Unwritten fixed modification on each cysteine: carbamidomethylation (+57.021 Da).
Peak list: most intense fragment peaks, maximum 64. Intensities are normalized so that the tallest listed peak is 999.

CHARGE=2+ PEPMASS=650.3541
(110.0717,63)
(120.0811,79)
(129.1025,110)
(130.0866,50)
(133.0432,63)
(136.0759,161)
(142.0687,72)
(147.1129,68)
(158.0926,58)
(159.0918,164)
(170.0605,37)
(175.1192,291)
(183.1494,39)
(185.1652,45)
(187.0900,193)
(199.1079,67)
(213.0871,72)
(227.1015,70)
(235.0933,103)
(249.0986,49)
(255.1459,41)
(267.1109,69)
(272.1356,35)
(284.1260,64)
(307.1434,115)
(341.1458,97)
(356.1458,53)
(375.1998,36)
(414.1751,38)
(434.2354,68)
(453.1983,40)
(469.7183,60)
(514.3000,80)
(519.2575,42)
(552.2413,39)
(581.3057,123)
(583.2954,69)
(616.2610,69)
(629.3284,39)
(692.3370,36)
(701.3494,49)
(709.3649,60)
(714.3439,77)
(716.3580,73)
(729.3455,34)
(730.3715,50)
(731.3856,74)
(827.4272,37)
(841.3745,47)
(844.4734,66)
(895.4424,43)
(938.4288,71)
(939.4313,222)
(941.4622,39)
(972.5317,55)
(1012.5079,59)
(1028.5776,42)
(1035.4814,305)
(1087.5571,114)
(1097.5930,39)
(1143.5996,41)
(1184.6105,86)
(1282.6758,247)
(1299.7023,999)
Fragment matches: y1 +R = 175.12, y9 = 1028.58, y10 +D = 1143.60, b2 +RD = 272.14, b6 = 714.34, b7 +L = 827.43, b8 +N = 941.46, b9 +A = 1012.51, y1-NH3 = 158.09, prec = 1299.70
Proposed sequence: RDEQ(+0.98)ALLNALR
Reliability: 0.85
Modifications: deamidation on Q4; Share of listed intensity explained: 28%; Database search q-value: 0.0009; Neutral mass: 1298.694 Da; Residues the ladder does not order: E3-L6

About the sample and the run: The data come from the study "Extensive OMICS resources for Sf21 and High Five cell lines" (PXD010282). Species listed for the study: Spodoptera frugiperda and Trichoplusia ni. The sample: strain: Sf21; material: cells; extract: tryptic peptides, high pH reversed-phase prefractionated; method: MaxQuant Andromeda peak list, HCD FTMS. The sample was digested using trypsin. Peaks come from MaxQuant's processed lists, in which most multiply charged fragments are given as 1+.